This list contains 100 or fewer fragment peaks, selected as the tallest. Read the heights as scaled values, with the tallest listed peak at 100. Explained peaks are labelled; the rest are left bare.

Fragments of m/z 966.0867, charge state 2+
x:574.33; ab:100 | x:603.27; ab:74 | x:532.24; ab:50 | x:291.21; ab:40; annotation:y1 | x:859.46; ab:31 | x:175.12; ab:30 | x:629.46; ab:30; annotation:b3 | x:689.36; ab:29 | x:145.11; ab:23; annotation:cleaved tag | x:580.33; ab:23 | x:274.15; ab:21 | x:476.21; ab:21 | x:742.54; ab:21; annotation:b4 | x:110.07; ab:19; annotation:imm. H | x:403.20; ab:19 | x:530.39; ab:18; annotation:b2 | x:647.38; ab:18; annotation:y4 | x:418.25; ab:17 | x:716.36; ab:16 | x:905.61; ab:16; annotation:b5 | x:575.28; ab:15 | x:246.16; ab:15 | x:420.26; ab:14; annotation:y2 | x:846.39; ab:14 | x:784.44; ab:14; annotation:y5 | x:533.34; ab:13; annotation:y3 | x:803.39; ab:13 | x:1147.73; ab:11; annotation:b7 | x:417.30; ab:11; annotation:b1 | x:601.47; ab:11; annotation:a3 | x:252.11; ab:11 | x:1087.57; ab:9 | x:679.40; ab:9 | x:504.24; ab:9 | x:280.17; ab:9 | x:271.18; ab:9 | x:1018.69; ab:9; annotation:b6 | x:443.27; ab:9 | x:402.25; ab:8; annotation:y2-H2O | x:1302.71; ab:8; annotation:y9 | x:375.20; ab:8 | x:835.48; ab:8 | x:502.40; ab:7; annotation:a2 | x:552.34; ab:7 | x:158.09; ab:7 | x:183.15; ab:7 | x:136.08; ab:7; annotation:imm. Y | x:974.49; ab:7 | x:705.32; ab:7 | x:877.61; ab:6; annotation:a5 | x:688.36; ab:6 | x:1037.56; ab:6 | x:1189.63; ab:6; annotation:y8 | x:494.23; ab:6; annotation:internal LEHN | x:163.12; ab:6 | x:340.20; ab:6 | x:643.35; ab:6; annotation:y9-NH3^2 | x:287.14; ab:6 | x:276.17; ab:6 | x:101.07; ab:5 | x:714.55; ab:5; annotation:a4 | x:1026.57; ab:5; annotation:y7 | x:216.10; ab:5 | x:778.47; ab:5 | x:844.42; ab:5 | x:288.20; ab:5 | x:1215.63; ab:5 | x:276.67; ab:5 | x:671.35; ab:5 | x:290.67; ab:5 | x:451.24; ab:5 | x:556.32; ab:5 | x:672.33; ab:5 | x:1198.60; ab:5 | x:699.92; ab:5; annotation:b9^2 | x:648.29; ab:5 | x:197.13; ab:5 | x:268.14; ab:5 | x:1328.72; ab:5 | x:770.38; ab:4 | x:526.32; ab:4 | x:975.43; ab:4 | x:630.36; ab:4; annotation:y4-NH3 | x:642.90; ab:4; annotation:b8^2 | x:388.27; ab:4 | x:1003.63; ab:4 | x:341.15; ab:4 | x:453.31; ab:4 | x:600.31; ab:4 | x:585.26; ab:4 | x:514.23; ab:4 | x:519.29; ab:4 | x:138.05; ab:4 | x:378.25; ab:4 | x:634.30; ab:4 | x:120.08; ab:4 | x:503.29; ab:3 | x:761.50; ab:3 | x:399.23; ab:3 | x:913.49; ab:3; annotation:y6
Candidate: (+144.10)-K(+144.10)LVLYLEHNLEK(+144.10), probability 99%
Precursor error: -1.5 ppm
Bond coverage: 11 of 11
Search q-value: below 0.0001
Source protein: Prosaposin (Psap, Q61207)
Residues: 447-458
Measured neutral mass: 1930.159 Da
Order taken from the database: none

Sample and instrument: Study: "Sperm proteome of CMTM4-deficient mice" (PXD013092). Species: Mus musculus. The sample: material: sperm; itraq mix: Cmtm4 knockout and wild type. Digestion: trypsin. Measurements were performed with Q Exactive as the instrument.